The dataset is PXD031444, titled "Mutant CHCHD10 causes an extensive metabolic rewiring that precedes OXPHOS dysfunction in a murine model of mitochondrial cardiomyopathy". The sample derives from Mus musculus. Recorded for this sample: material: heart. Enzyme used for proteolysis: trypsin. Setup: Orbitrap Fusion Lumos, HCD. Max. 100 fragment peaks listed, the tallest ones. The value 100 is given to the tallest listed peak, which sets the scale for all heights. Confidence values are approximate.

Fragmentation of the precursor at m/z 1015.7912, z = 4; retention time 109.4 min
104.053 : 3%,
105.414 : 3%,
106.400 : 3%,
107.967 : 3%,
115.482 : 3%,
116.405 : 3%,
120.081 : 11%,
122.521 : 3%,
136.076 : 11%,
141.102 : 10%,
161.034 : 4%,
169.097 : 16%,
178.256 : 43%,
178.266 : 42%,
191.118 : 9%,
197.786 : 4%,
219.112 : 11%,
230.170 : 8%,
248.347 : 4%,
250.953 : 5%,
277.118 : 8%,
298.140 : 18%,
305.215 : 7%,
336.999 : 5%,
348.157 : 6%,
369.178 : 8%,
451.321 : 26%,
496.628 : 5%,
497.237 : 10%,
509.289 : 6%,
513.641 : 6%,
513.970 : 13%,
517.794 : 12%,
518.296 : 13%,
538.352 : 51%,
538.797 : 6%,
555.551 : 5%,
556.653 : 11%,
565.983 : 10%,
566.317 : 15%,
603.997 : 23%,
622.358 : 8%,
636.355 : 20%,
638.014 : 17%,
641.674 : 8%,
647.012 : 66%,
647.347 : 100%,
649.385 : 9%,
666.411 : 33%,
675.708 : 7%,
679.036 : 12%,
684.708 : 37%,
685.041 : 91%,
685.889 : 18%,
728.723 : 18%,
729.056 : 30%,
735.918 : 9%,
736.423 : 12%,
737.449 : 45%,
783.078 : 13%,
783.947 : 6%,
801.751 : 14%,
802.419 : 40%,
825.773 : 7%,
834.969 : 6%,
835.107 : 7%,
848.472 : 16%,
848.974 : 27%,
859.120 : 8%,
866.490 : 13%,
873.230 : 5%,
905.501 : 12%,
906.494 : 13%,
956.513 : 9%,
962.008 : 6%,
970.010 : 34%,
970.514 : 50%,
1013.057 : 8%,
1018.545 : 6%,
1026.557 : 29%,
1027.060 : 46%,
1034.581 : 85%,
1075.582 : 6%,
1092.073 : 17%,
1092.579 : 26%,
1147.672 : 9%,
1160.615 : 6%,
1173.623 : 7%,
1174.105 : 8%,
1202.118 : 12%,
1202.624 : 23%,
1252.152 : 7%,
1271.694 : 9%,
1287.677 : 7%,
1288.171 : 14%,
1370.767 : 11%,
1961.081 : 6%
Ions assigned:
104.053 immonium M
120.081 immonium F
136.076 immonium Y
298.140 int PAE
305.215 intact tag
348.157 int AFE
369.178 int PAEA
451.321 y1
497.237 int PAEAQ
517.794 y7^2+
518.296 y7^2+ iso1
538.352 y2
636.355 b9^2+
649.385 y3-NH3
666.411 y3
685.889 b10^2+
737.449 y4
848.472 y5-H2O
866.490 y5
1034.581 y7
1075.582 b7
1147.672 y8
1271.694 b9
1370.767 b10
Candidate: [TMTpro]-SAIRDNNPVVM[Oxidation]LENELMYGVAFELPAEAQSK[TMTpro]
Estimated confidence: uncertain, 45%
Alternative assignments: [TMTpro]-SAIRDNNPVVMLENELM[Oxidation]YGVAFELPAEAQSK[TMTpro] - uncertain, 45%
The doubt is over which residue is modified.
Protein: Pyruvate dehydrogenase E1 component subunit beta, mitochondrial (Pdhb, Q9D051)
Residues: 189-219
Precursor neutral mass: 4059.136 Da